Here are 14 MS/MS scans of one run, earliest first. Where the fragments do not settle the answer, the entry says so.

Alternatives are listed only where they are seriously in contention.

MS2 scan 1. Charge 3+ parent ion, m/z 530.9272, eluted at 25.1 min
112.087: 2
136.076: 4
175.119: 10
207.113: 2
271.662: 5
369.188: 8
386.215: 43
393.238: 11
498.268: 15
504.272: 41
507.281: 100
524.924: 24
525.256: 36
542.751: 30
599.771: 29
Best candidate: [TMT6plex]-YNPY[Phospho]TTRPNR
Estimated confidence: likely
Other candidates: [TMT6plex]-YNPYTT[Phospho]RPNR, long shot; [TMT6plex]-YNPYT[Phospho]TRPNR, long shot
Positional isomers that this scan does not fully resolve.
Protein: Nuclear RNA export factor 1 (NXF1, Q9UBU9)
Protein positions: 72-81
Fragment assignments for the leading candidate:
112.087: 2 "imm(R-NH3)"
136.076: 4 "imm(Y)"
175.119: 10 "y(1)"
207.113: 2 "unknown"
271.662: 5 "y(4)^2"
369.188: 8 "y(3)-NH3"
386.215: 43 "y(3)"
393.238: 11 "b(1)"
498.268: 15 "precursor-H3PO4^3"
504.272: 41 "unknown"
507.281: 100 "b(2)"
524.924: 24 "precursor-H2O^3"
525.256: 36 "precursor-NH3^3"
542.751: 30 "y(8)^2"
599.771: 29 "y(9)^2"

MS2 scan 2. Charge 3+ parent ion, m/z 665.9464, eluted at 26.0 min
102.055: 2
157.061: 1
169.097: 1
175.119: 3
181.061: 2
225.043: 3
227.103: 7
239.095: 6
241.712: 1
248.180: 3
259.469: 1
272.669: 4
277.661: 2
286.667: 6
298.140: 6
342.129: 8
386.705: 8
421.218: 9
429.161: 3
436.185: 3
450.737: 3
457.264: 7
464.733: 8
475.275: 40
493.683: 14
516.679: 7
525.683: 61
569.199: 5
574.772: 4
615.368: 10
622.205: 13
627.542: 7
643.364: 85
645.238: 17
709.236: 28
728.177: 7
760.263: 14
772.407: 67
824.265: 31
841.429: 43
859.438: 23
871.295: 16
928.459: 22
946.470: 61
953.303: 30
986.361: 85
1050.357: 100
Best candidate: [TMT6plex]-ASSPAESSPEDSGY[Phospho]M[Oxidation]R
Estimated confidence: near certain
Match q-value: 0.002
Protein: Insulin receptor substrate 2 (IRS2, Q9Y4H2)
Protein positions: 729-744
Fragment assignments:
102.055: 2 "imm(E)"
157.061: 1 "unknown"
169.097: 1 "int(PA)"
175.119: 3 "y(1)"
181.061: 2 "unknown"
225.043: 3 "unknown"
227.103: 7 "int(PE)"
239.095: 6 "unknown"
241.712: 1 "unknown"
248.180: 3 "unknown"
259.469: 1 "unknown"
272.669: 4 "unknown"
277.661: 2 "unknown"
286.667: 6 "unknown"
298.140: 6 "int(PAE)"
342.129: 8 "int(PED)"
386.705: 8 "unknown"
421.218: 9 "unknown"
429.161: 3 "int(SPED)"
436.185: 3 "unknown"
450.737: 3 "unknown"
457.264: 7 "b(3)-H2O"
464.733: 8 "unknown"
475.275: 40 "b(3)"
493.683: 14 "y(8)-CH4SO^2"
516.679: 7 "y(8)-H2O^2"
525.683: 61 "y(8)^2"
569.199: 5 "y(9)^2"
574.772: 4 "unknown"
615.368: 10 "a(5)"
622.205: 13 "y(4)"
627.542: 7 "unknown"
643.364: 85 "b(5)"
645.238: 17 "y(5)-CH4SO"
709.236: 28 "y(5)"
728.177: 7 "unknown"
760.263: 14 "y(6)-CH4SO"
772.407: 67 "b(6)"
824.265: 31 "y(6)"
841.429: 43 "b(7)-H2O"
859.438: 23 "b(7)"
871.295: 16 "unknown"
928.459: 22 "b(8)-H2O"
946.470: 61 "b(8)"
953.303: 30 "y(7)"
986.361: 85 "y(8)-CH4SO"
1050.357: 100 "y(8)"

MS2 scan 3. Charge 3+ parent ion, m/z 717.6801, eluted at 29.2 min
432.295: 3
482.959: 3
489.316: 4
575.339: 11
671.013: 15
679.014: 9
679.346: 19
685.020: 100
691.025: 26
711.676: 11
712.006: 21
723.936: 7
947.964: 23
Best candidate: [TMT6plex]-K[TMT6plex]IYNGDY[Phospho]Y[Phospho]RQGR
Estimated confidence: likely
Other candidates: [TMT6plex]-K[TMT6plex]IY[Phospho]NGDY[Phospho]YRQGR, long shot; [TMT6plex]-K[TMT6plex]IY[Phospho]NGDYY[Phospho]RQGR, long shot
Positional isomers that this scan does not fully resolve.
Protein: Tyrosine-protein kinase receptor UFO (AXL, P30530)
Protein positions: 696-707
Fragment assignments for the leading candidate:
432.295: 3 "b(3)^2"
482.959: 3 "unknown"
489.316: 4 "b(4)^2"
575.339: 11 "b(6)^2"
671.013: 15 "unknown"
679.014: 9 "unknown"
679.346: 19 "unknown"
685.020: 100 "precursor-H3PO4^3"
691.025: 26 "unknown"
711.676: 11 "precursor-H2O^3"
712.006: 21 "precursor-NH3^3"
723.936: 7 "unknown"
947.964: 23 "unknown"

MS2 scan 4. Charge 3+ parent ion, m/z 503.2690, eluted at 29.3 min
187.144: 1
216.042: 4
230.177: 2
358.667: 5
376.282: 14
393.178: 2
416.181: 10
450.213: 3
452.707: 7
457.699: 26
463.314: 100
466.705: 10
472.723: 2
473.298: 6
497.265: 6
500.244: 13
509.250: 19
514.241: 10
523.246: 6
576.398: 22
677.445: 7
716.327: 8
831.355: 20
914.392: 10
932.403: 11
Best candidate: [Acetyl]-MTRGGGGGDTISK[TMT6plex]
Estimated confidence: toss-up
Fragment assignments:
187.144: 1 "unknown"
216.042: 4 "unknown"
230.177: 2 "unknown"
358.667: 5 "b(8)^2"
376.282: 14 "y(1)"
393.178: 2 "unknown"
416.181: 10 "b(9)^2"
450.213: 3 "unknown"
452.707: 7 "unknown"
457.699: 26 "b(10)-H2O^2"
463.314: 100 "y(2)"
466.705: 10 "b(10)^2"
472.723: 2 "unknown"
473.298: 6 "unknown"
497.265: 6 "precursor-H2O^3"
500.244: 13 "unknown"
509.250: 19 "unknown"
514.241: 10 "b(11)-H2O^2"
523.246: 6 "b(11)^2"
576.398: 22 "y(3)"
677.445: 7 "y(4)"
716.327: 8 "b(8)"
831.355: 20 "b(9)"
914.392: 10 "b(10)-H2O"
932.403: 11 "b(10)"

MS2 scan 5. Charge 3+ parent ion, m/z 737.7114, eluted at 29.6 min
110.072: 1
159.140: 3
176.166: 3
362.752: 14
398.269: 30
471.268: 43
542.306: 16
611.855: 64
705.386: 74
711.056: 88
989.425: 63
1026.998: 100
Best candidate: [TMT6plex]-HK[TMT6plex]APGSADY[Phospho]GFAPAAGR
Estimated confidence: very likely
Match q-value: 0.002
Protein: Uncharacterized protein C6orf132 (C6orf132, Q5T0Z8)
Protein positions: 1134-1150
Fragment assignments:
110.072: 1 "imm(H)"
159.140: 3 "unknown"
176.166: 3 "unknown"
362.752: 14 "b(2)^2"
398.269: 30 "b(3)^2"
471.268: 43 "y(5)"
542.306: 16 "y(6)"
611.855: 64 "b(8)^2"
705.386: 74 "unknown"
711.056: 88 "unknown"
989.425: 63 "y(9)"
1026.998: 100 "unknown"

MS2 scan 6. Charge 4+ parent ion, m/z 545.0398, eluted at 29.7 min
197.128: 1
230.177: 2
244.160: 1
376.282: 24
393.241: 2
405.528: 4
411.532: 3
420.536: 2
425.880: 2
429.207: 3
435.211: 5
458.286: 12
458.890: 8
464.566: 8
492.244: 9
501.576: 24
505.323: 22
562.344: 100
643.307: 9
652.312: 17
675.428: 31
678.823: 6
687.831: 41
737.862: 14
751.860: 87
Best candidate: [TMT6plex]-IDHY[Phospho]RHTAAQLGEK[TMT6plex]
Estimated confidence: near certain
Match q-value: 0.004
Protein: Solute carrier family 12 member 2 (SLC12A2, P55011)
Protein positions: 224-237
Fragment assignments:
197.128: 1 "unknown"
230.177: 2 "unknown"
244.160: 1 "y(2)-H2O^2"
376.282: 24 "y(1)"
393.241: 2 "y(5)-H2O^2"
405.528: 4 "unknown"
411.532: 3 "b(7)^3"
420.536: 2 "unknown"
425.880: 2 "unknown"
429.207: 3 "unknown"
435.211: 5 "b(8)^3"
458.286: 12 "b(2)"
458.890: 8 "b(9)^3"
464.566: 8 "unknown"
492.244: 9 "unknown"
501.576: 24 "b(10)^3"
505.323: 22 "y(2)"
562.344: 100 "y(3)"
643.307: 9 "b(8)-H2O^2"
652.312: 17 "b(8)^2"
675.428: 31 "y(4)"
678.823: 6 "b(9)-H2O^2"
687.831: 41 "b(9)^2"
737.862: 14 "unknown"
751.860: 87 "b(10)^2"

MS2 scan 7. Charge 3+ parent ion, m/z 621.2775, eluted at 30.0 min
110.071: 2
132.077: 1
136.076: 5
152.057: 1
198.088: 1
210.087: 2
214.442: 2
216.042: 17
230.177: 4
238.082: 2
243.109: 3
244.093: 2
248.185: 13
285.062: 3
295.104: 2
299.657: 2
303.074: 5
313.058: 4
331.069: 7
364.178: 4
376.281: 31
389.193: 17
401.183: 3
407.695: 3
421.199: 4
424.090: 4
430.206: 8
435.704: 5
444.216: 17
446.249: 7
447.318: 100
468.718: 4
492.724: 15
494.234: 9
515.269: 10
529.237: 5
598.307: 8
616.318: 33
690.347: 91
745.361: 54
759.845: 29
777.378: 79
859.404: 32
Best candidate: [TMT6plex]-SES[Phospho]TENQSY[Phospho]AK[TMT6plex]
Estimated confidence: toss-up
Other candidates: [TMT6plex]-SEST[Phospho]ENQSY[Phospho]AK[TMT6plex], long shot
Positional isomers that this scan does not fully resolve.
Protein: Erbin (ERBIN, Q96RT1)
Protein positions: 1013-1023
Fragment assignments for the leading candidate:
110.071: 2 "unknown"
132.077: 1 "unknown"
136.076: 5 "imm(Y)"
152.057: 1 "unknown"
198.088: 1 "unknown"
210.087: 2 "unknown"
214.442: 2 "unknown"
216.042: 17 "imm(Y(ph))"
230.177: 4 "unknown"
238.082: 2 "unknown"
243.109: 3 "int(NQ)"
244.093: 2 "int(EN)"
248.185: 13 "unknown"
285.062: 3 "unknown"
295.104: 2 "unknown"
299.657: 2 "unknown"
303.074: 5 "int(SY[Phospho]-CO)"
313.058: 4 "int(SY[Phospho]-H2O)"
331.069: 7 "int(SY[Phospho])"
364.178: 4 "unknown"
376.281: 31 "y(1)"
389.193: 17 "y(4)^2"
401.183: 3 "unknown"
407.695: 3 "unknown"
421.199: 4 "unknown"
424.090: 4 "unknown"
430.206: 8 "unknown"
435.704: 5 "unknown"
444.216: 17 "y(5)-H2O^2"
446.249: 7 "b(2)"
447.318: 100 "y(2)"
468.718: 4 "unknown"
492.724: 15 "unknown"
494.234: 9 "unknown"
515.269: 10 "b(3)-H3PO4"
529.237: 5 "unknown"
598.307: 8 "unknown"
616.318: 33 "b(4)-H3PO4"
690.347: 91 "y(3)"
745.361: 54 "b(5)-H3PO4"
759.845: 29 "unknown"
777.378: 79 "y(4)"
859.404: 32 "b(6)-H3PO4"

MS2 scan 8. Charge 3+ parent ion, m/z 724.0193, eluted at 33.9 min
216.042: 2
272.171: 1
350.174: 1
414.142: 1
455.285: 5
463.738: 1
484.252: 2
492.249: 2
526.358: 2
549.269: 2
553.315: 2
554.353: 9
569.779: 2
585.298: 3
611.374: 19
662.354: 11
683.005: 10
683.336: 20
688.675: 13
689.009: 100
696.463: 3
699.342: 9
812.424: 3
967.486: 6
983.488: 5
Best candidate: [TMT6plex]-GPAVGIY[Phospho]NDNINTEMPR
Estimated confidence: likely
Fragment assignments:
216.042: 2 "imm(Y(ph))"
272.171: 1 "y(2)"
350.174: 1 "unknown"
414.142: 1 "unknown"
455.285: 5 "b(3)"
463.738: 1 "unknown"
484.252: 2 "unknown"
492.249: 2 "unknown"
526.358: 2 "a(4)"
549.269: 2 "unknown"
553.315: 2 "unknown"
554.353: 9 "b(4)"
569.779: 2 "unknown"
585.298: 3 "unknown"
611.374: 19 "b(5)"
662.354: 11 "unknown"
683.005: 10 "unknown"
683.336: 20 "unknown"
688.675: 13 "unknown"
689.009: 100 "unknown"
696.463: 3 "unknown"
699.342: 9 "unknown"
812.424: 3 "unknown"
967.486: 6 "b(7)"
983.488: 5 "unknown"

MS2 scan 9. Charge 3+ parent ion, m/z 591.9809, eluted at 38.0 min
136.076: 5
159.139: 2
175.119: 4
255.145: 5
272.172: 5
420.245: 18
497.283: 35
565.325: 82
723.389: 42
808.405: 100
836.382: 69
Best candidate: [TMT6plex]-IY[Phospho]SYVVSRPQPR
Estimated confidence: likely
Other candidates: [TMT6plex]-IYSY[Phospho]VVSRPQPR, long shot
Positional isomers that this scan does not fully resolve.
Protein: FAS-associated factor 2 (FAF2, Q96CS3)
Protein positions: 78-89
Fragment assignments for the leading candidate:
136.076: 5 "imm(Y)"
159.139: 2 "unknown"
175.119: 4 "y(1)"
255.145: 5 "y(2)-NH3"
272.172: 5 "y(2)"
420.245: 18 "y(7)^2"
497.283: 35 "y(4)"
565.325: 82 "unknown"
723.389: 42 "y(6)-NH3"
808.405: 100 "unknown"
836.382: 69 "b(4)"

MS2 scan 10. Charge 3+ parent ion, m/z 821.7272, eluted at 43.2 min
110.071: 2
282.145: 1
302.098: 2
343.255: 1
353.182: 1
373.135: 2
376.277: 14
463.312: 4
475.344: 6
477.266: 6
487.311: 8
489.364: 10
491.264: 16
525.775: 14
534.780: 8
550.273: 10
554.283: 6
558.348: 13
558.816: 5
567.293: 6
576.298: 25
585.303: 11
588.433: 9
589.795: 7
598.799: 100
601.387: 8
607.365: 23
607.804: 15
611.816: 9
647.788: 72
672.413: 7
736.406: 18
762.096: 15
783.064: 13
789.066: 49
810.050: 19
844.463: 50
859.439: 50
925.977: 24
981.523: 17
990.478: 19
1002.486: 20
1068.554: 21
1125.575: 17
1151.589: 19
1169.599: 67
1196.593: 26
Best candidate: [TMT6plex]-LSLEGDHSTPPSAY[Phospho]GS[Phospho]VK[TMT6plex]
Estimated confidence: likely
Other candidates: [TMT6plex]-LSLEGDHSTPPS[Phospho]AY[Phospho]GSVK[TMT6plex], long shot; [TMT6plex]-LSLEGDHSTPPS[Phospho]AYGS[Phospho]VK[TMT6plex], long shot
Positional isomers that this scan does not fully resolve.
Fragment assignments for the leading candidate:
110.071: 2 "imm(H)"
282.145: 1 "int(PPS)"
302.098: 2 "int(EGD)"
343.255: 1 "b(1)"
353.182: 1 "int(PPSA)"
373.135: 2 "unknown"
376.277: 14 "y(1)"
463.312: 4 "unknown"
475.344: 6 "y(2)"
477.266: 6 "unknown"
487.311: 8 "unknown"
489.364: 10 "unknown"
491.264: 16 "b(7)^2"
525.775: 14 "b(8)-H2O^2"
534.780: 8 "b(8)^2"
550.273: 10 "y(8)-H3PO4^2"
554.283: 6 "unknown"
558.348: 13 "unknown"
558.816: 5 "unknown"
567.293: 6 "unknown"
576.298: 25 "b(9)-H2O^2"
585.303: 11 "b(9)^2"
588.433: 9 "unknown"
589.795: 7 "unknown"
598.799: 100 "y(9)-H3PO4^2"
601.387: 8 "y(4)-H3PO4"
607.365: 23 "unknown"
607.804: 15 "unknown"
611.816: 9 "unknown"
647.788: 72 "y(9)^2"
672.413: 7 "b(4)"
736.406: 18 "unknown"
762.096: 15 "unknown"
783.064: 13 "unknown"
789.066: 49 "precursor-H3PO4^3"
810.050: 19 "unknown"
844.463: 50 "b(6)"
859.439: 50 "unknown"
925.977: 24 "unknown"
981.523: 17 "b(7)"
990.478: 19 "unknown"
1002.486: 20 "y(7)-H3PO4"
1068.554: 21 "b(8)"
1125.575: 17 "unknown"
1151.589: 19 "b(9)-H2O"
1169.599: 67 "b(9)"
1196.593: 26 "y(9)-H3PO4"

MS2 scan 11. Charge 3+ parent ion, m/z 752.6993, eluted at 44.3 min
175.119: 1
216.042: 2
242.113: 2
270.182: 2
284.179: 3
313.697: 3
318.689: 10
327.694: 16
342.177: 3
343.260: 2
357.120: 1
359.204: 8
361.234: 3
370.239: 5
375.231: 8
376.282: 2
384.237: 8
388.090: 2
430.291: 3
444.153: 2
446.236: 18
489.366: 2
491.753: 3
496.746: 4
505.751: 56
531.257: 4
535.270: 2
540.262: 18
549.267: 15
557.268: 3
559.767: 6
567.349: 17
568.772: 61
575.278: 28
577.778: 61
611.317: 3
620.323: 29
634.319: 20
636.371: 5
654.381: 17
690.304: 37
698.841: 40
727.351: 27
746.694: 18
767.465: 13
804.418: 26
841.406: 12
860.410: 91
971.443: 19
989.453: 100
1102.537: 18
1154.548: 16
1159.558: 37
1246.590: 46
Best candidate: [TMT6plex]-ISHSLY[Phospho]SGIEGLDESPSR
Estimated confidence: near certain
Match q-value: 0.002
Protein: Partitioning defective 3 homolog (PARD3, Q8TEW0)
Protein positions: 714-731
Fragment assignments:
175.119: 1 "y(1)"
216.042: 2 "imm(Y(ph))"
242.113: 2 "unknown"
270.182: 2 "unknown"
284.179: 3 "b(3)^2"
313.697: 3 "unknown"
318.689: 10 "b(4)-H2O^2"
327.694: 16 "b(4)^2"
342.177: 3 "y(3)-NH3"
343.260: 2 "b(1)"
357.120: 1 "int(LY[Phospho])"
359.204: 8 "y(3)"
361.234: 3 "unknown"
370.239: 5 "unknown"
375.231: 8 "b(5)-H2O^2"
376.282: 2 "unknown"
384.237: 8 "b(5)^2"
388.090: 2 "int(Y[Phospho]SG)"
430.291: 3 "b(2)"
444.153: 2 "int(SLY[Phospho])"
446.236: 18 "y(4)"
489.366: 2 "unknown"
491.753: 3 "unknown"
496.746: 4 "b(6)-H2O^2"
505.751: 56 "b(6)^2"
531.257: 4 "unknown"
535.270: 2 "unknown"
540.262: 18 "b(7)-H2O^2"
549.267: 15 "b(7)^2"
557.268: 3 "y(5)-H2O"
559.767: 6 "unknown"
567.349: 17 "b(3)"
568.772: 61 "b(8)-H2O^2"
575.278: 28 "y(5)"
577.778: 61 "b(8)^2"
611.317: 3 "unknown"
620.323: 29 "unknown"
634.319: 20 "b(9)^2"
636.371: 5 "b(4)-H2O"
654.381: 17 "b(4)"
690.304: 37 "y(6)"
698.841: 40 "b(10)^2"
727.351: 27 "b(11)^2"
746.694: 18 "precursor-H2O^3"
767.465: 13 "b(5)"
804.418: 26 "unknown"
841.406: 12 "b(13)^2"
860.410: 91 "y(8)"
971.443: 19 "y(9)-H2O"
989.453: 100 "y(9)"
1102.537: 18 "y(10)"
1154.548: 16 "b(8)"
1159.558: 37 "y(11)"
1246.590: 46 "y(12)"

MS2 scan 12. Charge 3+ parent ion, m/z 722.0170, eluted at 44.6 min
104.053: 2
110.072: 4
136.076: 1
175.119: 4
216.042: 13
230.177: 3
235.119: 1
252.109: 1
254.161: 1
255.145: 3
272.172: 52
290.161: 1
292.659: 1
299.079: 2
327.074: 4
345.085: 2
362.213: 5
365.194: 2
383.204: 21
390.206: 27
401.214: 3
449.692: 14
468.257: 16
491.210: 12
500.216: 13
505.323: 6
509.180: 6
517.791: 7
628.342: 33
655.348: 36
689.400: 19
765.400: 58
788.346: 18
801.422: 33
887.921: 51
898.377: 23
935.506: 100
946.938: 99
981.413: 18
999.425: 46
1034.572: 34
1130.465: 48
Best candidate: [TMT6plex]-C[Carbamidomethyl]PPAY[Phospho]TMVGLHNLEPR
Estimated confidence: near certain
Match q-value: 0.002
Protein: Inactive tyrosine-protein kinase PRAG1 (PRAG1, Q86YV5)
Protein positions: 155-170
Fragment assignments:
104.053: 2 "imm(M)"
110.072: 4 "imm(H)"
136.076: 1 "imm(Y)"
175.119: 4 "y(1)"
216.042: 13 "imm(Y(ph))"
230.177: 3 "unknown"
235.119: 1 "unknown"
252.109: 1 "int(HN)"
254.161: 1 "y(2)-H2O"
255.145: 3 "y(2)-NH3"
272.172: 52 "y(2)"
290.161: 1 "unknown"
292.659: 1 "unknown"
299.079: 2 "unknown"
327.074: 4 "int(Y[Phospho]T-H2O)"
345.085: 2 "int(Y[Phospho]T)"
362.213: 5 "unknown"
365.194: 2 "int(LHN)"
383.204: 21 "y(6)^2"
390.206: 27 "unknown"
401.214: 3 "y(3)"
449.692: 14 "unknown"
468.257: 16 "y(8)^2"
491.210: 12 "unknown"
500.216: 13 "unknown"
505.323: 6 "unknown"
509.180: 6 "int(PPAY[Phospho])"
517.791: 7 "y(9)^2"
628.342: 33 "y(5)"
655.348: 36 "b(4)"
689.400: 19 "unknown"
765.400: 58 "y(6)"
788.346: 18 "unknown"
801.422: 33 "unknown"
887.921: 51 "y(15)^2"
898.377: 23 "b(5)"
935.506: 100 "y(8)"
946.938: 99 "b(14)^2"
981.413: 18 "b(6)-H2O"
999.425: 46 "b(6)"
1034.572: 34 "y(9)"
1130.465: 48 "b(7)"

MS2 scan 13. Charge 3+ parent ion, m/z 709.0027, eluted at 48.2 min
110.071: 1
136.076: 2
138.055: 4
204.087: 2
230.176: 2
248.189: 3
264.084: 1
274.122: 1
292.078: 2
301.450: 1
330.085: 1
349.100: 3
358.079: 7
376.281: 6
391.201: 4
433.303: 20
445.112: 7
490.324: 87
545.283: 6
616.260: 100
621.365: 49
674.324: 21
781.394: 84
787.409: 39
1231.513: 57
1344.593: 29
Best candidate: [TMT6plex]-GEEELSNY[Phospho]IC[Carbamidomethyl]MGGK[TMT6plex]
Estimated confidence: very likely
Protein: Insulin receptor substrate 1 (IRS1, P35568)
Protein positions: 458-471
Fragment assignments:
110.071: 1 "unknown"
136.076: 2 "imm(Y)"
138.055: 4 "unknown"
204.087: 2 "unknown"
230.176: 2 "unknown"
248.189: 3 "unknown"
264.084: 1 "int(C[Carbamidomethyl]M-CO)"
274.122: 1 "int(IC[Carbamidomethyl])"
292.078: 2 "int(C[Carbamidomethyl]M)"
301.450: 1 "unknown"
330.085: 1 "int(NY[Phospho]-CO)"
349.100: 3 "int(C[Carbamidomethyl]MG)"
358.079: 7 "int(NY[Phospho])"
376.281: 6 "y(1)"
391.201: 4 "y(5)^2"
433.303: 20 "y(2)"
445.112: 7 "int(SNY[Phospho])"
490.324: 87 "y(3)"
545.283: 6 "b(3)"
616.260: 100 "unknown"
621.365: 49 "y(4)"
674.324: 21 "b(4)"
781.394: 84 "y(5)"
787.409: 39 "b(5)"
1231.513: 57 "b(8)"
1344.593: 29 "b(9)"

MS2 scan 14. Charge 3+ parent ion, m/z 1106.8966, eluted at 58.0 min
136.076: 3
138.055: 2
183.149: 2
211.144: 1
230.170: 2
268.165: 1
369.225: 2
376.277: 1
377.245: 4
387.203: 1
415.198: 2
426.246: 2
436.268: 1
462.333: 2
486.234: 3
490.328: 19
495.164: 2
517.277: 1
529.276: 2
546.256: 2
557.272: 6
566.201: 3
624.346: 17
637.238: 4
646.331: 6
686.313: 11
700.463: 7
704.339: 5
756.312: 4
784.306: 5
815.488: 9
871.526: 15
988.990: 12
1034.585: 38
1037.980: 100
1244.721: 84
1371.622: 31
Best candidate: [TMT6plex]-FIPINGYPIPPGYAAFPAAHY[Phospho]QPTGPPR
Estimated confidence: very likely
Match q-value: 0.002
Protein: Inactive tyrosine-protein kinase transmembrane receptor ROR1 (ROR1, Q01973)
Protein positions: 816-843
Fragment assignments:
136.076: 3 "imm(Y)"
138.055: 2 "unknown"
183.149: 2 "int(IP-CO)"
211.144: 1 "int(IP)"
230.170: 2 "tag ion"
268.165: 1 "unknown"
369.225: 2 "y(3)"
376.277: 1 "unknown"
377.245: 4 "b(1)"
387.203: 1 "int(AAFP)"
415.198: 2 "int(PPGY)"
426.246: 2 "y(4)"
436.268: 1 "unknown"
462.333: 2 "a(2)"
486.234: 3 "int(PPGYA)"
490.328: 19 "b(2)"
495.164: 2 "unknown"
517.277: 1 "unknown"
529.276: 2 "unknown"
546.256: 2 "unknown"
557.272: 6 "int(PPGYAA)"
566.201: 3 "unknown"
624.346: 17 "y(6)"
637.238: 4 "unknown"
646.331: 6 "unknown"
686.313: 11 "y(12)^2"
700.463: 7 "b(4)"
704.339: 5 "unknown"
756.312: 4 "unknown"
784.306: 5 "unknown"
815.488: 9 "unknown"
871.526: 15 "b(6)"
988.990: 12 "unknown"
1034.585: 38 "b(7)"
1037.980: 100 "y(19)^2"
1244.721: 84 "b(9)"
1371.622: 31 "y(12)"

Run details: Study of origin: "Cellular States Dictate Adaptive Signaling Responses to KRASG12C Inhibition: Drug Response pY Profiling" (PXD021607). Sample source (organism): Homo sapiens. The study asks how KRAS G12C mutant lung cancer cell lines adapt their signaling after short-term treatment with the covalent KRAS G12C inhibitor ARS-1620. Phosphotyrosine peptides from untreated and treated cell lines were enriched, TMT-multiplexed and profiled to compare signaling between epithelial and mesenchymal subtypes. Cells lysed in denaturing buffer, reduced/alkylated, trypsin digested, desalted; anti-phosphotyrosine (pY-1000) immunoprecipitation, TMT labelling, IMAC enrichment; nanoLC-MS/MS on Q Exactive HF-X with TMT quantification. Sample details: material: KRAS G12C lung cancer cell lines; genotype: KRAS G12C; extract: phosphotyrosine peptide enrichment (anti-pY-1000 and IMAC). The digesting enzyme was trypsin.